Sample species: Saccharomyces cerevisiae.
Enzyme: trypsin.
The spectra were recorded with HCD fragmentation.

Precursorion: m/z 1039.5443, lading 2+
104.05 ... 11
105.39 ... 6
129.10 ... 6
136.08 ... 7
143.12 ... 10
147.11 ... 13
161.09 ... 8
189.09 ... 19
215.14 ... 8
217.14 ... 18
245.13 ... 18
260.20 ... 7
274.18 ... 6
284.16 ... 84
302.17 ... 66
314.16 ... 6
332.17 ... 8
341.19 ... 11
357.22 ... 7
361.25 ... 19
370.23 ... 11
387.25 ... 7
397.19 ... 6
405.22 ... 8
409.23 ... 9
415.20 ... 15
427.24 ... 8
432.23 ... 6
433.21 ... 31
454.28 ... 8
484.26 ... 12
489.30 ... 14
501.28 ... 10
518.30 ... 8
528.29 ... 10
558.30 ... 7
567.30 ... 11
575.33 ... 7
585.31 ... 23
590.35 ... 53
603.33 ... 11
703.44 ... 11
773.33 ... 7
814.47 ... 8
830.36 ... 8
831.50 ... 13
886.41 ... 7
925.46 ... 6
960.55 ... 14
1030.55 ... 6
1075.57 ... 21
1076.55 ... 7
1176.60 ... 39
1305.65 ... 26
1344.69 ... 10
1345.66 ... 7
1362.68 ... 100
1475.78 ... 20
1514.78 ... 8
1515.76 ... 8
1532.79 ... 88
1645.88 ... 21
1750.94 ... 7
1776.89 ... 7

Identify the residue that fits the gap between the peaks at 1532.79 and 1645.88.
The interval measures 113.09 and matches leucine or isoleucine (L/I), residue mass 113.08.

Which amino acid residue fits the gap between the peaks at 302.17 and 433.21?
Measured gap 131.04 versus residue mass 131.04: a match to methionine (M).

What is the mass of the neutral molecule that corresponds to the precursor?
Mass (neutral) 2077.074 Da, computed as (m/z − 1.00728) × 2.

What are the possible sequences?
TSIMLGLGETDEQITQTLK
Probability correct: 99%

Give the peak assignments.
147.11 [y1+], 260.20 [y2+], 361.25 [y3+], 489.30 [y4+], 590.35 [y5+], 703.44 [y6+], 831.50 [y7+], 960.55 [y8+], 1075.57 [y9+], 1176.60 [y10+], 1305.65 [y11+], 1362.68 [y12+], 1475.78 [y13+], 1532.79 [y14+], 1645.88 [y15+], 1776.89 [y16+], 189.09 [b2+], 302.17 [b3+], 433.21 [b4+], 603.33 [b6+], 129.10 [y1-H2O+], 814.47 [y7-NH3+], 1344.69 [y12-H2O+], 1345.66 [y12-NH3+], 1514.78 [y14-H2O+], 1515.76 [y14-NH3+], 284.16 [b3-H2O+], 415.20 [b4-H2O+], 528.29 [b5-H2O+], 585.31 [b6-H2O+], 161.09 [a2+], 274.18 [a3+], 405.22 [a4+], 575.33 [a6+], 1030.55 [prec-H2O++], 215.14 [int. IT], 217.14 [int. IM-CO], 245.13 [int. IM], 314.16 [int. SIM-H2O], 332.17 [int. SIM], 104.05 [M immonium]